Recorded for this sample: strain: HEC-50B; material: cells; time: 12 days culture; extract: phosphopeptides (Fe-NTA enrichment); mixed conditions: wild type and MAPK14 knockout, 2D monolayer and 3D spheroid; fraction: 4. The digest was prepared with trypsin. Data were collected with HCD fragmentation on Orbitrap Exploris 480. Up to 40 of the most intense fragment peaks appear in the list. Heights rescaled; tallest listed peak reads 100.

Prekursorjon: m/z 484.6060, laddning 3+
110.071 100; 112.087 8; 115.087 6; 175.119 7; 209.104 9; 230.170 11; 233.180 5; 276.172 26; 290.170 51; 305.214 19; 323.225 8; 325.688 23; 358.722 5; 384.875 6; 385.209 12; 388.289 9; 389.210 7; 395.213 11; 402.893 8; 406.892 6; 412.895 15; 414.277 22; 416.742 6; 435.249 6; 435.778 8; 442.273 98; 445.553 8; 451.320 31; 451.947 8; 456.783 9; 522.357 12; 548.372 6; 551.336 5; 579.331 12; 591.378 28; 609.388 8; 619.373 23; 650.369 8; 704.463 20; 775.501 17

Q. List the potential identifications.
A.
#1 [+304.2071]-HHAIS[+79.9663]AK[+304.2071], 0.99

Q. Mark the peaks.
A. y1 +K[+304.2071] = 451.320; y2 +A = 522.357; b1 +[+304.2071]-H = 442.273; b2 +H = 579.331; b2²⁺ = 290.170; b3 +A = 650.369; b3²⁺ = 325.688; y3-H3PO4 = 591.378; y4-H3PO4 = 704.463; y5-H3PO4 = 775.501; y6-H3PO4²⁺ = 456.783; b5-H3PO4²⁺ = 416.742; a1 = 414.277; a2 = 551.336; parent-H3PO4³⁺ = 451.947; int(HA) = 209.104; imm(H) = 110.071; whole tag = 305.214

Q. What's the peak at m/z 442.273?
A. It is b1 at m/z 442.273: the first residue (H), charge 1+.

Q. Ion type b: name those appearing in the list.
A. b1, b2 and b3.

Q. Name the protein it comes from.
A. Calnexin (CANX, P27824), residues 128 to 134.

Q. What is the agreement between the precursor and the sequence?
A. A theoretical m/z of 484.6054 puts the error at +1.3 ppm.